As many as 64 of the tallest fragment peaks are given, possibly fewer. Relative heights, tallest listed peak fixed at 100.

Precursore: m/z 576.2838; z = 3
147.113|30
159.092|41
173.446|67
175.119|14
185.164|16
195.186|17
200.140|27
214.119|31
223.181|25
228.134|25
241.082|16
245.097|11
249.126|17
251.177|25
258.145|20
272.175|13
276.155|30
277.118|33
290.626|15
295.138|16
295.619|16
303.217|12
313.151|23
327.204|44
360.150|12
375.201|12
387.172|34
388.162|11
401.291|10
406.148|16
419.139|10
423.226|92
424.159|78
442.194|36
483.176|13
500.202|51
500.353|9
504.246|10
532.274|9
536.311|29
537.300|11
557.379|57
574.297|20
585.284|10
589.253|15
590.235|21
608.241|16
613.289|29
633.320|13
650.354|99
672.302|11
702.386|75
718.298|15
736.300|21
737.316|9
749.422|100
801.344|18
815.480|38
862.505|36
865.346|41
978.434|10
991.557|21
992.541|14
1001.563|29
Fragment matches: {"147.113": "y1 +K", "276.155": "y2 +E", "423.226": "y3 +F", "536.311": "y4 +I", "650.354": "y5 +N", "749.422": "y6 +V", "862.505": "y7 +L", "991.557": "y8 +E", "277.118": "b2 +FE", "424.159": "b3 +M(+15.99)", "608.241": "b5 +PS", "736.300": "b6 +Q", "865.346": "b7 +E", "978.434": "b8 +L", "258.145": "y2-H2O", "633.320": "y5-NH3", "406.148": "b3-H2O", "590.235": "b5-H2O", "672.302": "b6-CH4SO", "718.298": "b6-H2O", "801.344": "b7-CH4SO", "249.126": "a2", "200.140": "int. NI-CO", "214.119": "int. VN", "228.134": "int. NI", "245.097": "int. M(+15.99)P", "313.151": "int. PSQ", "327.204": "int. LVN", "442.194": "int. PSQE", "504.246": "int. NIFE"}
Interpretation: FEM(+15.99)PSQELVNIFEK [99%]
Theoretical neutral mass: 1725.8284 Da; Bonds covered: 11 of 13; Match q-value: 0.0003; Source protein: DNA polymerase III, beta subunit (dnaN, D5RFT5); Residues the ladder does not order: F1-E2, P4-S5

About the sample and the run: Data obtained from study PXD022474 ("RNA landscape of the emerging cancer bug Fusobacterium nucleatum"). Sample source (organism): Fusobacterium nucleatum subsp. nucleatum ATCC 23726. Proteins alkylated, acetone precipitated and trypsin digested; peptides desalted and analysed by nano LC-MS/MS on an Orbitrap Fusion with PicoView ion source. Recorded for this sample: strain: ATCC 23726. The digesting enzyme was trypsin. Spectra were acquired by HCD fragmentation; the instrument was Orbitrap Fusion.